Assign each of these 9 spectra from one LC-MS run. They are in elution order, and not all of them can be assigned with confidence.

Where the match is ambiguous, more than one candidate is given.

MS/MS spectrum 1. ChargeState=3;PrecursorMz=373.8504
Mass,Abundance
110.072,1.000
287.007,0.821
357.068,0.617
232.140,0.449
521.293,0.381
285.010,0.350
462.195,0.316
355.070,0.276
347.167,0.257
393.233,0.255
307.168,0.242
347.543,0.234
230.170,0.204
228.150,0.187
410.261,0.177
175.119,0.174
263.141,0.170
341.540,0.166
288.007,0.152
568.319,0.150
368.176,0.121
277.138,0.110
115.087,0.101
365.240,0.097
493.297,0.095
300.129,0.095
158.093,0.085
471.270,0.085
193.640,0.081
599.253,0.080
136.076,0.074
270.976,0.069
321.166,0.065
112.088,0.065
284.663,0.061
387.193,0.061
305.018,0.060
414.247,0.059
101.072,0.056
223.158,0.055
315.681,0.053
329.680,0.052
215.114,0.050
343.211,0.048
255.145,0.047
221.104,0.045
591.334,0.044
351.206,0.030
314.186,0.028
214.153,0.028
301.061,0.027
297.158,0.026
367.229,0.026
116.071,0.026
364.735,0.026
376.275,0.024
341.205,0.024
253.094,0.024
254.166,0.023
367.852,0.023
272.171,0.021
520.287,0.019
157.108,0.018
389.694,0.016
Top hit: [+229.1629]-YQHDDGR 0.99
Molecular formula: C44[13C]4H71N14[15N]O16 | Share of listed intensity explained: 46% | Neutral mass: 1118.529 Da | Order taken from the database: none
Peaks accounted for: 110.072 [imm(H)], 232.140 [y2], 521.293 [b2], 462.195 [y4], 347.167 [y3], 393.233 [b1], 230.170 [intact tag], 175.119 [y1], 368.176 [precursor-NH3+++], 365.240 [a1], 493.297 [a2], 300.129 [y5++], 158.093 [y1-NH3], 599.253 [y5], 136.076 [imm(Y)], 321.166 [b3-NH3++], 112.088 [imm(R-NH3)], 387.193 [b4++], 101.072 [imm(Q)], 329.680 [b3++], 215.114 [y2-NH3], 253.094 [internal-HD], 157.108 [y1-H2O]

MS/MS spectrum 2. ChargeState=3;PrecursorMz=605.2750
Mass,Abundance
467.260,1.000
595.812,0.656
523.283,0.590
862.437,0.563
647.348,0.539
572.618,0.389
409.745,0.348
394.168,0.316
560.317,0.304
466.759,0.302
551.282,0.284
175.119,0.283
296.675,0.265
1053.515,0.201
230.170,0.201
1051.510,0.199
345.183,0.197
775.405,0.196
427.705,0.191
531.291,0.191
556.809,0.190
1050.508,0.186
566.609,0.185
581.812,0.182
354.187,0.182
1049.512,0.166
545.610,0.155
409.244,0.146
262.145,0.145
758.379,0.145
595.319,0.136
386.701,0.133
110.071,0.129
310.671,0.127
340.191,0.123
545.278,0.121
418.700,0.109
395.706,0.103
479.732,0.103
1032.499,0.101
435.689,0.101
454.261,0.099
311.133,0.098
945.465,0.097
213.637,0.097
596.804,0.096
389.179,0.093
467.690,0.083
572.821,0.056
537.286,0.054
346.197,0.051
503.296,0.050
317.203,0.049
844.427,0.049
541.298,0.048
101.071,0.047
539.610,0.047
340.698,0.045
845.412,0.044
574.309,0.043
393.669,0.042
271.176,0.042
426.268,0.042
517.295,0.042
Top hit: [+229.1629]-SHS[+79.9663]PSM[+15.9949]SQSGSQLR 0.98
Molecular formula: C66[13C]4H118N22[15N]O29PS | Share of listed intensity explained: 42% | Neutral mass: 1812.803 Da | Order taken from the database: P4-M6, S11-L13
Peaks accounted for: 523.283 [b3-H3PO4], 862.437 [y8], 647.348 [y6], 572.618 [precursor-H3PO4+++], 394.168 [b5-H2O++], 560.317 [y5], 175.119 [y1], 230.170 [intact tag], 775.405 [y7], 427.705 [b6-H3PO4++], 354.187 [b5-H3PO4++], 262.145 [b3-H3PO4++], 758.379 [y7-NH3], 110.071 [imm(H)], 310.671 [b4-H3PO4++], 454.261 [b2], 311.133 [b3++], 467.690 [b6-H2O++], 503.296 [y4], 317.203 [b1], 844.427 [y8-H2O], 101.071 [imm(Q)], 845.412 [y8-NH3], 271.176 [y2-NH3], 426.268 [a2]

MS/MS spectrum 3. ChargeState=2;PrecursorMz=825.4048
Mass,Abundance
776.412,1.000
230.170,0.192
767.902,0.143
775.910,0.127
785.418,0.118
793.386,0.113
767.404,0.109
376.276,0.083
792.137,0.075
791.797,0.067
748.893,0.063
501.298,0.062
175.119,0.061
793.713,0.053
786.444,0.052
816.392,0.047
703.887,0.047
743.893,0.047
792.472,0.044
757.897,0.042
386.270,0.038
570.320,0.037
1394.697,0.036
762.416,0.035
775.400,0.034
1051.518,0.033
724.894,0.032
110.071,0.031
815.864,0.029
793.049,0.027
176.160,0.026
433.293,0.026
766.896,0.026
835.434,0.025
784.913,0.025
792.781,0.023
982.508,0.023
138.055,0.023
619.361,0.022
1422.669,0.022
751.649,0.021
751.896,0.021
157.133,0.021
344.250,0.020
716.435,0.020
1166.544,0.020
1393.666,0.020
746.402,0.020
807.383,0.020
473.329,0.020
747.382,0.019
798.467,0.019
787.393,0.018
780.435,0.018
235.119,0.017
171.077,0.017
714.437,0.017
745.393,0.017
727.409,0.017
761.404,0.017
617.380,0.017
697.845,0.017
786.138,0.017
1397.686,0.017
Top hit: [+229.1629]-RDS[+79.9663]FSENEK[+229.1629] 0.98
Molecular formula: C61[13C]8H111N16[15N]2O26P | Share of listed intensity explained: 44% | Neutral mass: 1648.795 Da | Order taken from the database: S5-E6, N7-E8
Peaks accounted for: 776.412 [precursor-H3PO4++], 230.170 [intact tag], 376.276 [y1], 501.298 [b2], 816.392 [precursor-H2O++], 386.270 [b1], 570.320 [b3-H3PO4], 1051.518 [y7-H3PO4], 835.434 [y5], 982.508 [y6], 619.361 [y3], 1166.544 [y8-H3PO4]

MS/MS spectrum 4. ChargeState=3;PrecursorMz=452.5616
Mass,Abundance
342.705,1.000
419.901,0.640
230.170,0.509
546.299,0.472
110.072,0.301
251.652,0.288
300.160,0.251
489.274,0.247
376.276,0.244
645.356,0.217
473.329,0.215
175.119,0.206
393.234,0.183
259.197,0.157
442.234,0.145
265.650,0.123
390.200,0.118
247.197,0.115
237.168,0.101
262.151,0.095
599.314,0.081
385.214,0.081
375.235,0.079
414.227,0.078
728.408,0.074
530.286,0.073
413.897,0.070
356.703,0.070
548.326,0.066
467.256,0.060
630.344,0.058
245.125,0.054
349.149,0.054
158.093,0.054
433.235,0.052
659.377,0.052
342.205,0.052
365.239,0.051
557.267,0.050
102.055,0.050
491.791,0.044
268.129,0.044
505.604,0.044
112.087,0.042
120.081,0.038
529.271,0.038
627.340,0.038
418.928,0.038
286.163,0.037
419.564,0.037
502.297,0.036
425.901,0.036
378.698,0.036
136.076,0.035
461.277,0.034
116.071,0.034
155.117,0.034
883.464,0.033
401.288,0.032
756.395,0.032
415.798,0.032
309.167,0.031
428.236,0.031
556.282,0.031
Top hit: [+229.1629]-YHS[+79.9663]LGNISR 0.99
Molecular formula: C53[13C]4H92N16[15N]O19P | Share of listed intensity explained: 52% | Neutral mass: 1354.663 Da | Order taken from the database: none
Peaks accounted for: 419.901 [precursor-H3PO4+++], 230.170 [intact tag], 546.299 [y5], 110.072 [imm(H)], 300.160 [b3-H3PO4++], 489.274 [y4], 175.119 [y1], 393.234 [b1], 442.234 [b6-H3PO4++], 265.650 [b2++], 262.151 [y2], 599.314 [b3-H3PO4], 385.214 [b5-H3PO4++], 375.235 [y3], 728.408 [y7-H3PO4], 356.703 [b4-H3PO4++], 245.125 [y2-NH3], 349.149 [b3++], 158.093 [y1-NH3], 433.235 [y8-H3PO4++], 659.377 [y6], 365.239 [a1], 112.087 [imm(R-NH3)], 529.271 [y5-NH3], 502.297 [a2], 136.076 [imm(Y)], 883.464 [b6-H3PO4]

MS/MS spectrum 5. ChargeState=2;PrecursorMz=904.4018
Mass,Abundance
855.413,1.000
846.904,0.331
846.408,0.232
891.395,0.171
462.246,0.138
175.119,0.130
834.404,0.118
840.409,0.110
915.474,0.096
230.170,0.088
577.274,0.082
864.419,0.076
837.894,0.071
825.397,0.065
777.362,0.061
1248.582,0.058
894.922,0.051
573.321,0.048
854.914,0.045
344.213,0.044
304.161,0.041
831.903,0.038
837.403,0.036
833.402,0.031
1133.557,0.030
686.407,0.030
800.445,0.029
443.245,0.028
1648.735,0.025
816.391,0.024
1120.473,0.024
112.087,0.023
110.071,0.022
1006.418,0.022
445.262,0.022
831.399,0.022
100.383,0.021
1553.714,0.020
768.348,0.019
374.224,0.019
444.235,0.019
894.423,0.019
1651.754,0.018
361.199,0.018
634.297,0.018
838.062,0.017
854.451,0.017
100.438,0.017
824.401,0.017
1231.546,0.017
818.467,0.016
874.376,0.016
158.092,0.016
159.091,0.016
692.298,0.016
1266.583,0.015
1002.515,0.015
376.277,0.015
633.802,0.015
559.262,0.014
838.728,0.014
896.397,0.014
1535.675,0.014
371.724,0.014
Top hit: [+229.1629]-GSS[+79.9663]FQSGRDDTWR 0.80 / [+229.1629]-GSSFQS[+79.9663]GRDDTWR 0.15
These differ only in where the modification sits.
Neutral mass: 1806.789 Da
Peaks accounted for (best match): 855.413 [precursor-H3PO4++], 462.246 [y3], 175.119 [y1], 230.170 [intact tag], 577.274 [y4], 1248.582 [b10-H3PO4], 1133.557 [b9-H3PO4], 443.245 [b3-H3PO4], 112.087 [imm(R-NH3)], 374.224 [b2], 444.235 [y3-H2O], 361.199 [y2], 634.297 [y10++], 158.092 [y1-NH3], 159.091 [imm(W)], 692.298 [y5], 559.262 [y4-H2O]

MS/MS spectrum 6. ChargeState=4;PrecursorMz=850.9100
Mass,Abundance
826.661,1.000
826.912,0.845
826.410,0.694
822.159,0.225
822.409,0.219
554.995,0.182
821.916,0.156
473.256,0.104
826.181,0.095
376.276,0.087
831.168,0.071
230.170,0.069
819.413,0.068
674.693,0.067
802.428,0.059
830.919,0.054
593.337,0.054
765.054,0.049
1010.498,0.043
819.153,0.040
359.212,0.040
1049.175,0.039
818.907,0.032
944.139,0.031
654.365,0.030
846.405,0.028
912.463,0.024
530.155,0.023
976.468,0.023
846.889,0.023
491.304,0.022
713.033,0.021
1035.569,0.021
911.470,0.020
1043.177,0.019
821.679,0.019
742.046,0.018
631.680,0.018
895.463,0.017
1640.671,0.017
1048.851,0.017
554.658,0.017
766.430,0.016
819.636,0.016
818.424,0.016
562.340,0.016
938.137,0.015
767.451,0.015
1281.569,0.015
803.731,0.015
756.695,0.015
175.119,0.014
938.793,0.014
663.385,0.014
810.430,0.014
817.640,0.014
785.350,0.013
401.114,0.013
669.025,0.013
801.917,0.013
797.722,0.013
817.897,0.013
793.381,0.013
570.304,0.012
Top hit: [+229.1629]-ENPPVEDSS[+79.9663]DEDDK[+229.1629]RNPGNLYDK[+229.1629] 0.50 / [+229.1629]-ENPPVEDS[+79.9663]SDEDDK[+229.1629]RNPGNLYDK[+229.1629] 0.45
These differ only in where the modification sits.
Neutral mass: 3399.611 Da
Peaks accounted for (best match): 826.661 [precursor-H3PO4++++ isotope], 826.912 [precursor-H3PO4++++ 2nd isotope], 826.410 [precursor-H3PO4++++], 554.995 [y10+++], 473.256 [b2], 376.276 [y1], 230.170 [intact tag], 674.693 [y13+++], 593.337 [y11+++], 1010.498 [b7], 359.212 [b1], 654.365 [y3], 846.405 [precursor-H2O++++], 491.304 [y2], 713.033 [y14+++], 1035.569 [y7], 631.680 [y12+++], 1640.671 [b13-H3PO4], 766.430 [b5], 767.451 [y4], 1281.569 [b10-H3PO4], 570.304 [b3]

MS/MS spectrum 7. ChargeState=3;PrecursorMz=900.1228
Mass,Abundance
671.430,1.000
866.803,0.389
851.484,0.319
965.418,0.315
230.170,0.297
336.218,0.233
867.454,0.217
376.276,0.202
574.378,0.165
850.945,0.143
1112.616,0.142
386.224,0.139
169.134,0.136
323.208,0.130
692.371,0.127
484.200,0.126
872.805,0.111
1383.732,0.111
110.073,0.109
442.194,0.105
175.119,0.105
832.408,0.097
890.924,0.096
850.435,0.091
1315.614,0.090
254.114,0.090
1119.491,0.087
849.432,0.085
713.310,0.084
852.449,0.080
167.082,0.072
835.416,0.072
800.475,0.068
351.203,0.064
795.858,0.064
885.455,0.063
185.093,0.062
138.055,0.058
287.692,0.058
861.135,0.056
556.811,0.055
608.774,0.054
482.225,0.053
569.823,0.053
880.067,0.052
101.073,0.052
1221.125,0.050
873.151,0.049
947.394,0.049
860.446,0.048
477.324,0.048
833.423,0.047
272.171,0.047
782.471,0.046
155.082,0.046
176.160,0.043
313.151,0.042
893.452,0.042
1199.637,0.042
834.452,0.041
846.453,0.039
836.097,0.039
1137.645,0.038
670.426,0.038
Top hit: [+229.1629]-SS[+79.9663]PPATDPGPVPSSPSQEPPTK[+229.1629] 0.90 / [+229.1629]-S[+79.9663]SPPATDPGPVPSSPSQEPPTK[+229.1629] 0.10
These differ only in where the modification sits.
Molecular formula: C109[13C]8H187N26[15N]2O42P | Share of listed intensity explained: 52% | Neutral mass: 2697.347 Da | Order taken from the database: S1-S2, P3-D7, P8-G9, P10-V11, P12-S13, P15-Q17
Peaks accounted for (best match): 671.430 [y4], 965.418 [b7], 230.170 [intact tag], 336.218 [y4++], 376.276 [y1], 574.378 [y3], 1112.616 [y8], 386.224 [b2-H3PO4], 692.371 [y11++], 484.200 [b2], 1383.732 [y11], 442.194 [internal-PSQE], 1315.614 [b11], 1119.491 [b9], 167.082 [internal-PS-H2O], 800.475 [y5], 351.203 [internal-PGPV], 185.093 [internal-PS], 287.692 [y3++], 556.811 [y8++], 482.225 [internal-PPATD], 477.324 [y2], 155.082 [internal-PG], 313.151 [internal-PSQ], 1199.637 [y9]

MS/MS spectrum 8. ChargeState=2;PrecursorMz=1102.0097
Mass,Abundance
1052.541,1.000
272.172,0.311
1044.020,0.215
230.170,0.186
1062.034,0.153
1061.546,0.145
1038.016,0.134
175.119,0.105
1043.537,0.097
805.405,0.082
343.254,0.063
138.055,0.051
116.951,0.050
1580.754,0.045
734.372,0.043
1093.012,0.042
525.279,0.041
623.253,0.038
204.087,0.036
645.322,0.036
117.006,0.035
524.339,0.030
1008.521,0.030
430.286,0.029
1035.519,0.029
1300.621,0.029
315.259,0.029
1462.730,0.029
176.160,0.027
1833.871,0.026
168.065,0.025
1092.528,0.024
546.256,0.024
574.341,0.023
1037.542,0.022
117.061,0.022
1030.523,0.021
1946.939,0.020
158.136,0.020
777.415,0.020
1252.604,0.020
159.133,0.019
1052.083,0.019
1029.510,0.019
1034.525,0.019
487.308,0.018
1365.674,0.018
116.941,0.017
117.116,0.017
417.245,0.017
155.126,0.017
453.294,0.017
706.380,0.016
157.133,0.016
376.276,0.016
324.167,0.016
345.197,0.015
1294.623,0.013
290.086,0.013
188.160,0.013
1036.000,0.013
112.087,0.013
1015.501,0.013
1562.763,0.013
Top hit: [+229.1629]-LSGSC[+57.0215]APSTGFASQPSS[+79.9663]PR 0.85 / [+229.1629]-LSGSC[+57.0215]APSTGFASQPS[+79.9663]SPR 0.10
These differ only in where the modification sits.
Molecular formula: C86[13C]4H145N25[15N]O34PS | Share of listed intensity explained: 32% | Neutral mass: 2202.005 Da | Order taken from the database: P7-F11, S13-Q14, P15-S17
Peaks accounted for (best match): 272.172 [y2], 230.170 [intact tag], 175.119 [y1], 805.405 [b6], 343.254 [b1], 1580.754 [b14], 734.372 [b5], 1093.012 [precursor-H2O++], 525.279 [y5-H3PO4], 623.253 [y5], 430.286 [b2], 1300.621 [y13-H3PO4], 315.259 [a1], 1833.871 [b17-H3PO4], 574.341 [b4], 777.415 [a6], 487.308 [b3], 1365.674 [b12], 1294.623 [b11], 112.087 [imm(R-NH3)], 1015.501 [y10-H3PO4], 1562.763 [b14-H2O]

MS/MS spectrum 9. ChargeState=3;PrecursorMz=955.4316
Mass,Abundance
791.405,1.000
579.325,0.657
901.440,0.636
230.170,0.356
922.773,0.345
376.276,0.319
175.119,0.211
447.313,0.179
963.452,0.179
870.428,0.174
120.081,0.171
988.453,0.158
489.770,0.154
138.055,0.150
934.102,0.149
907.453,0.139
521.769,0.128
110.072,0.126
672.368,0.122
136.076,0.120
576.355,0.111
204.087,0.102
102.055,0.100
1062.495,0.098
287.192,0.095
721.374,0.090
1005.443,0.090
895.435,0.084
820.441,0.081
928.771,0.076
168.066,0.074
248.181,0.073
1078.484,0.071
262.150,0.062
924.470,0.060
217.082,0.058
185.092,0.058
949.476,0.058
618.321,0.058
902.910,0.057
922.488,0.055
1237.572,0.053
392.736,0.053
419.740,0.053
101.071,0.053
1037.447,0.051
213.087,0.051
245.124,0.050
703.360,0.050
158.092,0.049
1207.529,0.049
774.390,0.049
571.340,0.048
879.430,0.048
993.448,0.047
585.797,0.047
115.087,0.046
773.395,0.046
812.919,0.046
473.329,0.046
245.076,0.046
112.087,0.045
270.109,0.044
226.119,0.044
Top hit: [+229.1629]-GPSQM[+15.9949]RAS[+79.9663]QEFLEDGDPDGLFSR 0.65 / [+229.1629]-GPS[+79.9663]QM[+15.9949]RASQEFLEDGDPDGLFSR 0.25
These differ only in where the modification sits.
Neutral mass: 2863.273 Da
Peaks accounted for (best match): 791.405 [y7], 579.325 [y5], 230.170 [intact tag], 922.773 [precursor-H3PO4+++], 175.119 [y1], 963.452 [y9], 120.081 [imm(F)], 988.453 [b16-H3PO4++], 934.102 [precursor-CH4SO+++], 521.769 [b8-H3PO4++], 102.055 [imm(E)], 287.192 [b1], 1078.484 [y10], 262.150 [y2], 217.082 [internal-ED-CO], 185.092 [internal-PS], 101.071 [imm(Q)], 1037.447 [b16++], 213.087 [internal-DP], 245.124 [y2-NH3], 158.092 [y1-NH3], 1207.529 [y11], 585.797 [b9-H3PO4++], 773.395 [y7-H2O], 245.076 [internal-ED], 112.087 [imm(R-NH3)], 270.109 [internal-GDP]

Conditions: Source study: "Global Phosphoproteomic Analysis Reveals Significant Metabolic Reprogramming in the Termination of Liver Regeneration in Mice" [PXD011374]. The sample originates from Mus musculus. The proteins had been digested by trypsin. MS instrument: Q Exactive Plus | fragmentation: HCD.